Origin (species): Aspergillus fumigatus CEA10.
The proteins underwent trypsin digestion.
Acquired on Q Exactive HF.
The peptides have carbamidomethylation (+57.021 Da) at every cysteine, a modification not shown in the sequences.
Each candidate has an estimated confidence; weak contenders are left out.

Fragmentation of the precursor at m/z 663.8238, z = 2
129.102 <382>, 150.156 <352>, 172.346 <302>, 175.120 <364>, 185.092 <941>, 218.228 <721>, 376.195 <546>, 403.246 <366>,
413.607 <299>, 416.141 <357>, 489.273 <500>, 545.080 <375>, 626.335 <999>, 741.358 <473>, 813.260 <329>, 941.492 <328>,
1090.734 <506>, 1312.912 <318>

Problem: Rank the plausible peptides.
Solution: (+42.01)-AASNSLDHLSNR (confidence 99%)

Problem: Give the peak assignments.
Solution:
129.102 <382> none, 150.156 <352> none, 172.346 <302> none, 175.120 <364> y1+, 185.092 <941> b2+, 218.228 <721> none, 376.195 <546> y3+, 403.246 <366> none,
413.607 <299> none, 416.141 <357> none, 489.273 <500> y4+, 545.080 <375> none, 626.335 <999> y5+, 741.358 <473> y6+, 813.260 <329> none, 941.492 <328> y8+,
1090.734 <506> none, 1312.912 <318> none

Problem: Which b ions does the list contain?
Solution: b2.

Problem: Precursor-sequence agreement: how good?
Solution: Theory gives m/z 663.8235; the error is then +0.5 ppm.

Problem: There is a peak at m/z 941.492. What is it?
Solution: The m/z 941.492 peak is y8+, meaning the last 8 residues (SLDHLSNR), charge 1+.

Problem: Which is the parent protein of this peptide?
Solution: Pyruvate kinase (KXV57_008147, A0A229XTM2), residues 2 to 13.